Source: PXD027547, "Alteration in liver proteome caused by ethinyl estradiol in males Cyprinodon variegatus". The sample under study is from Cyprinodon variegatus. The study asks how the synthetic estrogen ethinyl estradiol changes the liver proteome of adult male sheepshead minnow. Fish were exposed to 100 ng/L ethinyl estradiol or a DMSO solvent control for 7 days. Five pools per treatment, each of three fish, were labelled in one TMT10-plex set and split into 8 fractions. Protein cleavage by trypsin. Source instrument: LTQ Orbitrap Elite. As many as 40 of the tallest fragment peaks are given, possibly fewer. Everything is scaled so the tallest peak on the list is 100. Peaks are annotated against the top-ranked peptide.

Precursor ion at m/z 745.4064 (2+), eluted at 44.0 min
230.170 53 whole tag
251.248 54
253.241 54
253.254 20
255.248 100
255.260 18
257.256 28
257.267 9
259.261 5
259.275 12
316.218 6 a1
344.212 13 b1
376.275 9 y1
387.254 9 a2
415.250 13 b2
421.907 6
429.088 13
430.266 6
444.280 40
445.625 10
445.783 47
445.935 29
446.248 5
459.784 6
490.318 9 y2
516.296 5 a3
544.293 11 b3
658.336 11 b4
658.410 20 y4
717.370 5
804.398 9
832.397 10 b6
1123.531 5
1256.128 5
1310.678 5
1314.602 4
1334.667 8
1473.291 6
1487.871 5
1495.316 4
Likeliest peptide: [TMT6plex]-NAENSSPANK[TMT6plex]
Estimated probability: 99%
Modified residues: a TMT 6/10/11-plex tag on the N-terminus and a TMT 6/10/11-plex tag on K10 | Chemical formula: C56[13C]8H106N16[15N]2O22 | Theoretical neutral mass: 1488.7938 Da | Explained intensity: 25% | Bond coverage: 7 of 9 | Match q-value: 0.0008 | Measured neutral mass: 1488.798 Da | Order not shown by the fragments: P7-A8